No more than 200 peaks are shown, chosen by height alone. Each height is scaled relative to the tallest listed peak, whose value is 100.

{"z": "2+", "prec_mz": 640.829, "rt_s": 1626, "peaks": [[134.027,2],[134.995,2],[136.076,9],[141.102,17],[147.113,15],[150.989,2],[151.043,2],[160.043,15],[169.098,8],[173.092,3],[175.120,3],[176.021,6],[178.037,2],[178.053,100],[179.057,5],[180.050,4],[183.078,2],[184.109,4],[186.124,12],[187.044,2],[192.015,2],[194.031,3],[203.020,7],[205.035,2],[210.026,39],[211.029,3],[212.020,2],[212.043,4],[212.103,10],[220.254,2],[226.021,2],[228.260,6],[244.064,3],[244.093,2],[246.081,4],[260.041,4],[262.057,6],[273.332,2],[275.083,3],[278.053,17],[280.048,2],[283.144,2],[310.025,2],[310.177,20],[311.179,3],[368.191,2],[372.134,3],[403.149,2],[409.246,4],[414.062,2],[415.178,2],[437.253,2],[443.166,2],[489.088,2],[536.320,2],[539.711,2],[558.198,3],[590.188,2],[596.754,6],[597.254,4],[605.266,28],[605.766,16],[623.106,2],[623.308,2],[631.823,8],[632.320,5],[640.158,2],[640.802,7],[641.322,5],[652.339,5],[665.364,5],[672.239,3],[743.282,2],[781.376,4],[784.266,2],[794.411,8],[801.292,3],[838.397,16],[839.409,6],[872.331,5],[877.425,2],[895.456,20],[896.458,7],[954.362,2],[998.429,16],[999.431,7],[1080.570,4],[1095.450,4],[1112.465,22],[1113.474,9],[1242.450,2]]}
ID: EAGKTEEVVYR
ID confidence: 90%
Modifications: none; Elemental formula: C55H89N15O20; Explained intensity: 13%; Bond coverage: 7 of 10; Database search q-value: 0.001; Neutral mass: 1279.643 Da
Identified fragments:
895.456: y7
136.076: imm. Y
794.411: y6
631.823: precursor-18^2
896.458: y7 13C
665.364: y5
632.320: precursor-18^2 13C
1080.570: y9
173.092: a2
175.120: y1
536.320: y4
437.253: y3
368.191: b4-18
183.078: b2-18

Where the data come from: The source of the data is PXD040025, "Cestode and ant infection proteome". Source organism: Temnothorax nylanderi. The enzyme used for digestion was trypsin. Recorded with HCD fragmentation (instrument: Q Exactive HF).